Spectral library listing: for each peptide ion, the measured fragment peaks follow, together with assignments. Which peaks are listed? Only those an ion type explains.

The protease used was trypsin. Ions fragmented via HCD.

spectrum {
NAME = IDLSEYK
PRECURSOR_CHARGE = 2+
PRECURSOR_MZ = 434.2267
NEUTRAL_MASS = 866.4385
M/Z RelativeIntensity assignment
84.080 8 K-NH3 immonium
86.095 100 L/I immonium
87.097 4 L/I immonium isotope
129.101 19 y1-H2O
130.085 10 y1-NH3
136.075 10 Y immonium
147.112 19 y1
201.122 26 a2
217.081 10 internal SE
229.117 26 b2
310.176 44 y2
421.208 8 y3-H2O
439.218 6 y3
445.192 7 internal DLSE
526.250 24 y4
639.333 35 y5
754.358 56 y6
}
Probability: 0.99

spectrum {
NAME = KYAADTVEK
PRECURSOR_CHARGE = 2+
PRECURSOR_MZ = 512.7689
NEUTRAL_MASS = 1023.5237
M/Z RelativeIntensity assignment
84.080 38 K-NH3 immonium
101.107 11 a1
102.054 12 E immonium
129.102 100 y1-H2O
130.085 12 y1-NH3
136.075 11 Y immonium
147.112 41 y1
258.145 20 y2-H2O
276.156 17 y2
476.270 16 y4
504.253 38 prec-NH3 2+
662.341 32 y6
733.373 65 y7
896.434 69 y8
}
Probability: 0.99

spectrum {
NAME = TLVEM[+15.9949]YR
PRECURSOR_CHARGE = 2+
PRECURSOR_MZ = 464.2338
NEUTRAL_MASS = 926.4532
M/Z RelativeIntensity assignment
86.095 19 L/I immonium
136.074 13 Y immonium
175.117 13 y1
187.143 100 a2
215.137 38 b2
485.218 8 y3
550.258 19 y4-CH4SO
614.259 24 y4
649.330 49 y5-CH4SO
713.328 55 y5
808.413 7 y6-H2O
}
Probability: 0.95